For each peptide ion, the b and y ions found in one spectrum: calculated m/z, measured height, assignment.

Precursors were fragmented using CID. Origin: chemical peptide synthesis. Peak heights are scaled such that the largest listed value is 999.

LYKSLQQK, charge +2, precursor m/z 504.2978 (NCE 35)
-----
m/z: 603.346; Int: 999 [y5]
m/z: 731.441; Int: 889 [y6]
m/z: 447.756; Int: 539 [y7^2]
m/z: 366.224; Int: 490 [y6^2]
m/z: 277.155; Int: 130 [b2]
m/z: 367.216; Int: 130 [b6^2]
m/z: 516.314; Int: 130 [y4]
m/z: 492.282; Int: 120 [b4]
m/z: 733.424; Int: 90 [b6]
m/z: 861.483; Int: 90 [b7]
m/z: 605.366; Int: 70 [b5]
m/z: 894.504; Int: 60 [y7]
m/z: 275.171; Int: 50 [y2]
m/z: 405.250; Int: 50 [b3]
m/z: 403.230; Int: 40 [y3]
m/z: 431.245; Int: 30 [b7^2]
m/z: 258.661; Int: 20 [y4^2]
m/z: 147.113; Int: 10 [y1]
-----

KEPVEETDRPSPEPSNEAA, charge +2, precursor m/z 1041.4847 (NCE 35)
-----
m/z: 1494.707; Int: 999 [b13]
m/z: 996.961; Int: 989 [b18^2]
m/z: 588.262; Int: 859 [y6]
m/z: 912.916; Int: 779 [y17^2]
m/z: 1154.544; Int: 749 [y11]
m/z: 998.443; Int: 719 [y10]
m/z: 928.426; Int: 609 [b8]
m/z: 1084.527; Int: 490 [b9]
m/z: 961.442; Int: 460 [b17^2]
m/z: 1370.618; Int: 430 [y13]
m/z: 814.358; Int: 400 [y8]
m/z: 1824.825; Int: 360 [y17]
m/z: 896.921; Int: 330 [b16^2]
m/z: 977.437; Int: 310 [y18^2]
m/z: 1499.661; Int: 310 [y14]
m/z: 1628.703; Int: 210 [y15]
m/z: 839.900; Int: 170 [b15^2]
m/z: 1269.571; Int: 160 [y12]
m/z: 1268.612; Int: 130 [b11]
m/z: 712.351; Int: 120 [b6]
m/z: 583.309; Int: 110 [b5]
m/z: 454.266; Int: 100 [b4]
m/z: 796.384; Int: 90 [b14^2]
m/z: 1727.772; Int: 70 [y16]
m/z: 685.813; Int: 50 [y13^2]
m/z: 813.399; Int: 50 [b7]
m/z: 901.390; Int: 50 [y9]
m/z: 1365.664; Int: 50 [b12]
m/z: 864.390; Int: 40 [y16^2]
m/z: 404.178; Int: 30 [y4]
m/z: 591.293; Int: 30 [b10^2]
m/z: 750.334; Int: 30 [y14^2]
m/z: 355.198; Int: 20 [b3]
m/z: 683.336; Int: 20 [b12^2]
m/z: 1678.792; Int: 20 [b15]
m/z: 1953.867; Int: 20 [y18]
m/z: 577.775; Int: 10 [y11^2]
m/z: 1181.580; Int: 10 [b10]
m/z: 1792.835; Int: 10 [b16]
-----

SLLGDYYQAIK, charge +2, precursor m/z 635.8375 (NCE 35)
-----
m/z: 535.779; Int: 999 [y9^2]
m/z: 957.468; Int: 699 [y8]
m/z: 1070.552; Int: 420 [y9]
m/z: 622.356; Int: 150 [y5]
m/z: 785.419; Int: 150 [y6]
m/z: 900.446; Int: 150 [y7]
m/z: 1124.562; Int: 150 [b10]
m/z: 314.207; Int: 130 [b3]
m/z: 201.123; Int: 110 [b2]
m/z: 459.293; Int: 80 [y4]
m/z: 486.256; Int: 70 [b5]
m/z: 331.234; Int: 60 [y3]
m/z: 940.441; Int: 50 [b8]
m/z: 812.383; Int: 40 [b7]
m/z: 260.197; Int: 30 [y2]
m/z: 371.229; Int: 30 [b4]
m/z: 592.322; Int: 30 [y10^2]
m/z: 649.319; Int: 30 [b6]
m/z: 1011.478; Int: 30 [b9]
-----

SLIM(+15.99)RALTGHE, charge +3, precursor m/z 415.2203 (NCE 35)
-----
m/z: 522.269; Int: 999 [y9^2]
m/z: 201.123; Int: 160 [b2]
m/z: 465.727; Int: 130 [y8^2]
m/z: 314.207; Int: 110 [b3]
m/z: 443.188; Int: 110 [y4]
m/z: 401.236; Int: 60 [b7^2]
m/z: 392.209; Int: 50 [y7^2]
m/z: 344.694; Int: 40 [b6^2]
m/z: 285.119; Int: 30 [y2]
m/z: 342.141; Int: 30 [y3]
m/z: 556.273; Int: 30 [y5]
m/z: 309.176; Int: 20 [b5^2]
m/z: 451.760; Int: 20 [b8^2]
m/z: 688.381; Int: 20 [b6]
-----

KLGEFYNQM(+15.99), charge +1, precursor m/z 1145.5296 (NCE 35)
-----
m/z: 980.484; Int: 999 [b8]
m/z: 738.382; Int: 589 [b6]
m/z: 852.425; Int: 569 [b7]
m/z: 1017.435; Int: 270 [y8]
m/z: 575.319; Int: 190 [b5]
m/z: 718.286; Int: 150 [y5]
m/z: 904.351; Int: 150 [y7]
m/z: 571.218; Int: 90 [y4]
m/z: 408.155; Int: 70 [y3]
m/z: 428.250; Int: 50 [b4]
m/z: 847.329; Int: 30 [y6]
-----

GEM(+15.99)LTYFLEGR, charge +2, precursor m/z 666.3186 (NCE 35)
-----
m/z: 784.399; Int: 999 [y6]
m/z: 621.336; Int: 919 [y5]
m/z: 885.446; Int: 679 [y7]
m/z: 573.287; Int: 659 [y9^2]
m/z: 548.238; Int: 490 [b5]
m/z: 474.267; Int: 390 [y4]
m/z: 971.454; Int: 380 [b8]
m/z: 361.183; Int: 370 [y3]
m/z: 998.531; Int: 340 [y8]
m/z: 1100.497; Int: 320 [b9]
m/z: 858.370; Int: 270 [b7]
m/z: 711.302; Int: 250 [b6]
m/z: 232.140; Int: 200 [y2]
m/z: 334.107; Int: 180 [b3]
m/z: 447.191; Int: 150 [b4]
m/z: 1145.566; Int: 60 [y9]
m/z: 637.808; Int: 30 [y10^2]
m/z: 1157.518; Int: 30 [b10]
-----

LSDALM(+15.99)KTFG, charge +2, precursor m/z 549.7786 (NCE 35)
-----
m/z: 876.450; Int: 999 [b8]
m/z: 512.263; Int: 905 [b9^2]
m/z: 223.108; Int: 358 [y2]
m/z: 599.286; Int: 358 [y5]
m/z: 712.370; Int: 339 [y6]
m/z: 898.434; Int: 320 [y8]
m/z: 452.250; Int: 226 [y4]
m/z: 438.728; Int: 189 [b8^2]
m/z: 500.271; Int: 170 [b5]
m/z: 647.307; Int: 170 [b6]
m/z: 387.187; Int: 151 [b4]
m/z: 775.402; Int: 151 [b7]
m/z: 783.407; Int: 151 [y7]
m/z: 316.150; Int: 94 [b3]
m/z: 449.721; Int: 94 [y8^2]
m/z: 201.123; Int: 75 [b2]
m/z: 985.466; Int: 75 [y9]
m/z: 324.155; Int: 38 [y3]
m/z: 388.205; Int: 38 [b7^2]
m/z: 493.237; Int: 38 [y9^2]
-----

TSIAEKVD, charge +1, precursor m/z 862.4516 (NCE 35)
-----
m/z: 729.414; Int: 999 [b7]
m/z: 630.346; Int: 150 [b6]
m/z: 502.251; Int: 130 [b5]
m/z: 361.208; Int: 50 [y3]
m/z: 490.251; Int: 30 [y4]
m/z: 561.288; Int: 30 [y5]
m/z: 674.372; Int: 30 [y6]
m/z: 373.208; Int: 20 [b4]
m/z: 302.171; Int: 10 [b3]
-----

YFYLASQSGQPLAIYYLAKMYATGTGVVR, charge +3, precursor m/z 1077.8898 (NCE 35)
-----
m/z: 1287.673; Int: 999 [y24^2]
m/z: 1180.128; Int: 859 [y22^2]
m/z: 1323.191; Int: 619 [y25^2]
m/z: 1136.612; Int: 569 [y21^2]
m/z: 1244.157; Int: 539 [y23^2]
m/z: 1379.734; Int: 270 [y26^2]
m/z: 1044.072; Int: 240 [y19^2]
m/z: 1145.526; Int: 120 [b10]
m/z: 1322.661; Int: 110 [b23^2]
m/z: 474.202; Int: 100 [b3]
m/z: 960.446; Int: 100 [b8]
m/z: 1054.535; Int: 100 [y10]
m/z: 1236.619; Int: 100 [b21^2]
m/z: 658.324; Int: 90 [b5]
m/z: 923.495; Int: 90 [y9]
m/z: 846.943; Int: 80 [y15^2]
m/z: 873.414; Int: 80 [b7]
m/z: 939.003; Int: 80 [y17^2]
m/z: 760.431; Int: 70 [y8]
m/z: 903.485; Int: 70 [y16^2]
m/z: 1461.265; Int: 70 [y27^2]
m/z: 745.356; Int: 60 [b6]
m/z: 1479.741; Int: 60 [b27^2]
m/z: 588.346; Int: 50 [y6]
m/z: 689.394; Int: 50 [y7]
m/z: 1017.468; Int: 50 [b9]
m/z: 1182.630; Int: 50 [y11]
m/z: 1253.667; Int: 50 [y12]
m/z: 587.286; Int: 40 [b4]
m/z: 995.545; Int: 40 [y18^2]
m/z: 1108.101; Int: 40 [y20^2]
m/z: 1401.696; Int: 40 [b25^2]
m/z: 1529.814; Int: 40 [y14]
m/z: 683.879; Int: 30 [y13^2]
m/z: 765.411; Int: 30 [y14^2]
m/z: 1355.663; Int: 30 [b12]
m/z: 1430.207; Int: 30 [b26^2]
m/z: 527.771; Int: 20 [y10^2]
m/z: 531.325; Int: 20 [y5]
m/z: 1089.567; Int: 20 [b19^2]
m/z: 1272.138; Int: 20 [b22^2]
m/z: 1366.751; Int: 20 [y13]
m/z: 311.139; Int: 10 [b2]
m/z: 627.337; Int: 10 [y12^2]
m/z: 1155.087; Int: 10 [b20^2]
m/z: 1534.799; Int: 10 [y28^2]
m/z: 1805.962; Int: 10 [y16]
-----

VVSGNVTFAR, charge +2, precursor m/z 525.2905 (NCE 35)
-----
m/z: 851.437; Int: 999 [y8]
m/z: 494.272; Int: 220 [y4]
m/z: 199.144; Int: 200 [b2]
m/z: 426.222; Int: 120 [y8^2]
m/z: 556.309; Int: 80 [b6]
m/z: 764.405; Int: 80 [y7]
m/z: 593.341; Int: 60 [y5]
m/z: 393.224; Int: 50 [y3]
m/z: 475.756; Int: 50 [y9^2]
m/z: 286.176; Int: 30 [b3]
m/z: 457.241; Int: 30 [b5]
m/z: 657.357; Int: 30 [b7]
m/z: 707.383; Int: 30 [y6]
m/z: 246.156; Int: 20 [y2]
m/z: 950.505; Int: 10 [y9]
-----

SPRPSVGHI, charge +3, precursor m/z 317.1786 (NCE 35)
-----
m/z: 431.748; Int: 999 [y8^2]
m/z: 383.222; Int: 290 [y7^2]
m/z: 409.717; Int: 190 [b8^2]
m/z: 305.171; Int: 170 [y6^2]
m/z: 326.182; Int: 90 [y3]
m/z: 263.143; Int: 60 [b5^2]
m/z: 425.251; Int: 50 [y4]
m/z: 132.102; Int: 30 [y1]
m/z: 341.193; Int: 30 [b3]
m/z: 525.278; Int: 30 [b5]
m/z: 171.100; Int: 20 [b3^2]
m/z: 185.092; Int: 20 [b2]
m/z: 213.129; Int: 20 [y4^2]
m/z: 512.283; Int: 20 [y5]
-----